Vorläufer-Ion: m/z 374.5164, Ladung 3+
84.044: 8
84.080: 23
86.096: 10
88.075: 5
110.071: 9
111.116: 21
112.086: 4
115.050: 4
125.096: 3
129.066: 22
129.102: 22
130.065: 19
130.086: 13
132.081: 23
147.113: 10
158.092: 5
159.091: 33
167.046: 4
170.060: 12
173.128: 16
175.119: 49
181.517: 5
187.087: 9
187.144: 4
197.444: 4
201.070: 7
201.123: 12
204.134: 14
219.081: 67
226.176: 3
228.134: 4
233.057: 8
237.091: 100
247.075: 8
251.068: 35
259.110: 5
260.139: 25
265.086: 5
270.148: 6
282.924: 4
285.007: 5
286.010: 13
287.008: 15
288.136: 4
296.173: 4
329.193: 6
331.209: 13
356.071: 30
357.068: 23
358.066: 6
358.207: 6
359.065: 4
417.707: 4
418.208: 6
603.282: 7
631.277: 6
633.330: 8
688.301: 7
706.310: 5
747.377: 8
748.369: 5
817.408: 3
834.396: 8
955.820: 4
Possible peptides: {"TWSNSRGEGK": "secure"}
Modifications: none; Molecular formula: C46H72N16O17; Theoretical neutral mass: 1120.5261 Da; Matched intensity: 23%; Bond coverage: 5 of 9; Protein match: Replication protein A 70 kDa DNA-binding subunit (RPA1, P27694); Location: 211-220; Species: Homo sapiens; Measured neutral mass: 1120.527 Da
Assigned peaks:
147.113,y1 +K
204.134,y2 +G
633.330,y6
747.377,y7 +N
834.396,y8 +S
417.707,y8++
288.136,b2 +TW
129.102,y1-H2O
130.086,y1-NH3
187.087,y4-NH3++
260.139,a2
84.044,imm(E-H2O)
84.080,imm(K-NH3)
112.086,imm(R-NH3)
159.091,imm(W)

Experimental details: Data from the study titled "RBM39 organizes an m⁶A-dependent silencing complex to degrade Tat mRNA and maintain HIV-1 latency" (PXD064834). The sample analysed here came from Homo sapiens. Cleavage enzyme: trypsin. Spectra were acquired by HCD fragmentation; the instrument was Orbitrap Fusion Lumos.